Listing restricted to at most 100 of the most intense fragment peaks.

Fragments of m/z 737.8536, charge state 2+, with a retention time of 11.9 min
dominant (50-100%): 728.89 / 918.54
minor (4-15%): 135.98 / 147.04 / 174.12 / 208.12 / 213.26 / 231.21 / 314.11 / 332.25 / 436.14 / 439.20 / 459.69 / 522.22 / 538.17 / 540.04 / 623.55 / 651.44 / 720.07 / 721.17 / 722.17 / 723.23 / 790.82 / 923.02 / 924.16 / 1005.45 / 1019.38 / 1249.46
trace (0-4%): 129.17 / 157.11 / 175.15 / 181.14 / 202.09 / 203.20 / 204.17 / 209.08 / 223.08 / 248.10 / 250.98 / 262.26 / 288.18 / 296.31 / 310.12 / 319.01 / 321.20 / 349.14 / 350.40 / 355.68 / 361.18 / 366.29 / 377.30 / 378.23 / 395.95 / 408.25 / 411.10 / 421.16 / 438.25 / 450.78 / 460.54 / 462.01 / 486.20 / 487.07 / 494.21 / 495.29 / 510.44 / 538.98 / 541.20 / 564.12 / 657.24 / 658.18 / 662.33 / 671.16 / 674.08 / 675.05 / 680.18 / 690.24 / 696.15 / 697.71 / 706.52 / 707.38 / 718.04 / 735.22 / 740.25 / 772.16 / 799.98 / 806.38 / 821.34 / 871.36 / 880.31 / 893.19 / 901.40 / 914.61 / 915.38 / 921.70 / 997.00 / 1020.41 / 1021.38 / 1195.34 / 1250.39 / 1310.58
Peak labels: y1 = 147.04 | y3 = 349.14 | y4 = 436.14 | y5 = 564.12 | y6 = 651.44 | y7 = 722.17 | y8 = 821.34 | y9 = 918.54 | y10 = 1019.38 | y12 = 1249.46 | b2-18 = 208.12 | b3-17 = 310.12 | b4-18 = 438.25 | b4-17 = 439.20 | b5-17 = 540.04 | b7-18 = 735.22 | b8-18 = 806.38 | b13-18 = 1310.58 | parent-18^2+ = 728.89 | b5-17 isotope = 541.20 | y7 isotope = 723.23 | y10 isotope = 1020.41 | y12 isotope = 1250.39
Call: QPTETPVASQSSDK, probability 99%
Modifications: none
Calculated monoisotopic mass: 1473.6947 Da
Explained intensity: 52%
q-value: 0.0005
Source protein: Cell division cycle-associated protein 3 (CDCA3, Q99618)
Protein positions: 157-170
Precursor neutral mass: 1473.693 Da
Residues whose order the peaks leave open: Q1-P2, T3-E4, S12-D13

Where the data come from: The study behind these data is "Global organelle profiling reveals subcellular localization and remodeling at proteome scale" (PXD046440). The study's record names Homo sapiens and Human coronavirus OC43. Sample details: strain: HEK293; material: cells. The digestion used trypsin. The peptide ions were fragmented by HCD; the mass spectrometer was Orbitrap Fusion Lumos. The fragment scans are low resolution (about ±0.5 m/z).